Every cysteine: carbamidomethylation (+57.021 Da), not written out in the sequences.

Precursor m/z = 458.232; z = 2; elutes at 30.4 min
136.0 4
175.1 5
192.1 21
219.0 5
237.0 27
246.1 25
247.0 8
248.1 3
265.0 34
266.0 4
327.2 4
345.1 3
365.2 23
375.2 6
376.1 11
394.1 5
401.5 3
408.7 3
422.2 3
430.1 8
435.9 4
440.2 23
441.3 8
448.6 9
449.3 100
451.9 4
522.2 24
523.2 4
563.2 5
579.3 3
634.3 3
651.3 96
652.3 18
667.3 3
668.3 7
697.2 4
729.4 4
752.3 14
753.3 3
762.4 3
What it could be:
* YTEFRSL (prob. 99%)
Modified residues: none; Elemental formula: C42H62N10O13; Calculated monoisotopic mass: 914.4498 Da; Intensity explained: 64%; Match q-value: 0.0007; Measured neutral mass: 914.449 Da; Residues the ladder does not order: S6-L7
Peak assignments: y2+ = 219.0, a2+ = 237.0, b2+ = 265.0, y3+ = 375.2, b3-H2O+ = 376.1, b3+ = 394.1, parent-H2O++ = 449.3, y4+ = 522.2, y5-NH3+ = 634.3, y5+ = 651.3, y5+ 13C = 652.3, b5+ = 697.2, y6+ = 752.3, y6+ 13C = 753.3

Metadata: Experimental condition: run type: standard; material: synthetic tryptic peptide pool. MS instrument: Orbitrap Fusion ETD | fragmentation: CID. Low-resolution MS/MS; allow 0.5 m/z on fragment masses. No biological sample was used; the peptides were synthesised.